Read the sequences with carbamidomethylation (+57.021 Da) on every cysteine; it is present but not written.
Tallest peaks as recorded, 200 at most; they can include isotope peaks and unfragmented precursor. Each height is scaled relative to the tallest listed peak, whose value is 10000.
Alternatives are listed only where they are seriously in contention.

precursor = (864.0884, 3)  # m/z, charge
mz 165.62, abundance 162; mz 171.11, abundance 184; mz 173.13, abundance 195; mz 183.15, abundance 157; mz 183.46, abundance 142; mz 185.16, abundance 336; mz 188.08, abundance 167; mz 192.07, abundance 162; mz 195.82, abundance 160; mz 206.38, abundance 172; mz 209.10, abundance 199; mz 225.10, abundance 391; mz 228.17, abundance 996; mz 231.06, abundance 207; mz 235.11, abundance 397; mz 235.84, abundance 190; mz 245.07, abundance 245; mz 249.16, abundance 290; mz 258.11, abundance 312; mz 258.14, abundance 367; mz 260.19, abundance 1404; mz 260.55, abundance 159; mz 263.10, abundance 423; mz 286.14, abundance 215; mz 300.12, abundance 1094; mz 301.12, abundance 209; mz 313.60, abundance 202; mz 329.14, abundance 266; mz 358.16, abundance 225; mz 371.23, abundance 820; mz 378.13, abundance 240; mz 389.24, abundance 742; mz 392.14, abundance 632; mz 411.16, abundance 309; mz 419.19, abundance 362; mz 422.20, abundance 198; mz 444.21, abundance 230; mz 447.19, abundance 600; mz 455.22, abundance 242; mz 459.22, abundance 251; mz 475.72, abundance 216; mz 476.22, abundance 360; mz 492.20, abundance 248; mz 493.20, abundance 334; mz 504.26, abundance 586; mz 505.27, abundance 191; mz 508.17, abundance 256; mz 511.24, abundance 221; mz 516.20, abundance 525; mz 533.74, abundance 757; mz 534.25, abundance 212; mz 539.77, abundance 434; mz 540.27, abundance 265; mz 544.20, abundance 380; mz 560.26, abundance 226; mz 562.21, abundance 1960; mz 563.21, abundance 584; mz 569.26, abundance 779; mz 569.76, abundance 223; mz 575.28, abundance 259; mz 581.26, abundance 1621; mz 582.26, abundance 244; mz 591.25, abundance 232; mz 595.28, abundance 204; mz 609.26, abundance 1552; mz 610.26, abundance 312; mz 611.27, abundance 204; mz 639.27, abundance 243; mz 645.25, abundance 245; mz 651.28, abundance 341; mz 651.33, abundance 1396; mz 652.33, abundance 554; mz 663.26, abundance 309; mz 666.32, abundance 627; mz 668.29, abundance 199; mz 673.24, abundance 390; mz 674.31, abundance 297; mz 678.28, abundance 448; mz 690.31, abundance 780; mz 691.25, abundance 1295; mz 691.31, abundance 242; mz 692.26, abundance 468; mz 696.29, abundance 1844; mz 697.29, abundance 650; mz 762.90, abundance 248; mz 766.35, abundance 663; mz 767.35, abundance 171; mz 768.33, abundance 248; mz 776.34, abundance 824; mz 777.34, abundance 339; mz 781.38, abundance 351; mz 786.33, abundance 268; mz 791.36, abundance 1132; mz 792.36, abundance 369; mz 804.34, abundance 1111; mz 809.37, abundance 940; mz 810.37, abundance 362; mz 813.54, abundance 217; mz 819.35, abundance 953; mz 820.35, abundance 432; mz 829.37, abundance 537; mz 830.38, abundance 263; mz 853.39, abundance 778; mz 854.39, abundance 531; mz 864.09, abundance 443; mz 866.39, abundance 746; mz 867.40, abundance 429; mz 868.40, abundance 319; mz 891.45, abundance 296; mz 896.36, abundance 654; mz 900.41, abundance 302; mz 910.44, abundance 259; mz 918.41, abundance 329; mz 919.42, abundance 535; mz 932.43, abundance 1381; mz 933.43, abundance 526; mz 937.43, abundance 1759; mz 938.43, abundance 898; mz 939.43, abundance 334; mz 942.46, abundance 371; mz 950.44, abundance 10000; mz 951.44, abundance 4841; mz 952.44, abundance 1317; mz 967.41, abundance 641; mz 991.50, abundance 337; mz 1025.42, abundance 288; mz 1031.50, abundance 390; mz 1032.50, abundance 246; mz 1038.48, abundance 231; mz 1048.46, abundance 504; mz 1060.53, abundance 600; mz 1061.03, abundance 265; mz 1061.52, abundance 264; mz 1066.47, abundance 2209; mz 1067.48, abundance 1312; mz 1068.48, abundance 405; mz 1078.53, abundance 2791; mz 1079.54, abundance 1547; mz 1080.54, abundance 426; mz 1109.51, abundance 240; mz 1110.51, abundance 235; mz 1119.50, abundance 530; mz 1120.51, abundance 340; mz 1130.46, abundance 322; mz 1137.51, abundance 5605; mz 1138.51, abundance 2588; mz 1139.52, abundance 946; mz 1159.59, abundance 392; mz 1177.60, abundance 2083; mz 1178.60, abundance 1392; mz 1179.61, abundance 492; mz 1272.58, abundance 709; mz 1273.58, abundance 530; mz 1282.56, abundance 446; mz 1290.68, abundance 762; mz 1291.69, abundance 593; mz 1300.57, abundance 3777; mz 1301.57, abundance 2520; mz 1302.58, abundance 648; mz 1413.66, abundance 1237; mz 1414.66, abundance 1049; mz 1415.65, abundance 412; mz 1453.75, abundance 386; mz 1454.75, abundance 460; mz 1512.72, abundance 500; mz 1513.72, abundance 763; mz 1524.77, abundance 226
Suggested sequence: GIDDAHSLGAEAYIVKPSDFDELK
Est. probability: 0.99
Molecular formula: C115H176N28O40
Precursor error: -6.4 ppm
Organism: Flavobacterium johnsoniae
Order not shown by the fragments: G1-I2, D4-H6, L23-K24
Peak labels:
ion	m/z
b2	171.11
int AH	209.10
int HS	225.10
int VK	228.17
int DD	231.06
int AY	235.11
int DE	245.07
int GAE	258.11
a3	258.14
y2	260.19
int DF	263.10
b3	286.14
int PSD	300.12
int PSD isotope	301.12
int GAEA	329.14
int DEL	358.16
y3-H2O	371.23
int DFD	378.13
y3	389.24
int FDE	392.14
int DAHS	411.16
int PSDF	447.19
y8++	475.72
y4	504.26
y4 isotope	505.27
b11++	533.74
b11++ isotope	534.25
y9++	539.77
y9++ isotope	540.27
b12-H2O++	560.26
int PSDFD	562.21
int PSDFD isotope	563.21
b12++	569.26
b12++ isotope	569.76
a6	581.26
a6 isotope	582.26
b6-H2O	591.25
b6	609.26
b6 isotope	610.26
b6 2nd isotope	611.27
y5	651.33
y5 isotope	652.33
a7	668.29
b7-H2O	678.28
int PSDFDE	691.25
int PSDFDE isotope	692.26
b7	696.29
b7 isotope	697.29
y13++	762.90
y6	766.35
y6 isotope	767.35
a8	781.38
b8-H2O	791.36
b8-H2O isotope	792.36
b8	809.37
b8 isotope	810.37
y7	853.39
y7 isotope	854.39
precursor+++	864.09
b9	866.39
b9 isotope	867.40
b9 2nd isotope	868.40
y16++	891.45
b10-H2O	919.42
y8-H2O	932.43
y8-H2O isotope	933.43
b10	937.43
b10 isotope	938.43
b10 2nd isotope	939.43
y8	950.44
y8 isotope	951.44
y8 2nd isotope	952.44
y18++	991.50
a11	1038.48
b11-H2O	1048.46
y9-H2O	1060.53
b11	1066.47
b11 isotope	1067.48
b11 2nd isotope	1068.48
y9	1078.53
y9 isotope	1079.54
y9 2nd isotope	1080.54
a12	1109.51
a12 isotope	1110.51
b12-H2O	1119.50
b12-H2O isotope	1120.51
b12	1137.51
b12 isotope	1138.51
b12 2nd isotope	1139.52
y10-H2O	1159.59
y10	1177.60
y10 isotope	1178.60
y10 2nd isotope	1179.61
a13	1272.58
a13 isotope	1273.58
b13-H2O	1282.56
y11	1290.68
y11 isotope	1291.69
b13	1300.57
b13 isotope	1301.57
b13 2nd isotope	1302.58
b14	1413.66
b14 isotope	1414.66
b14 2nd isotope	1415.65
y12	1453.75
y12 isotope	1454.75
b15	1512.72
b15 isotope	1513.72

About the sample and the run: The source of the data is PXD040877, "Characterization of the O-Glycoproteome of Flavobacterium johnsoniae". The sample under study is from Flavobacterium johnsoniae UW101. Sample details: strain: UW101; material: soluble fraction; extract: SDS-PAGE gel bands, trypsin digest. Digestion enzyme: trypsin. Measured on Orbitrap Fusion Lumos.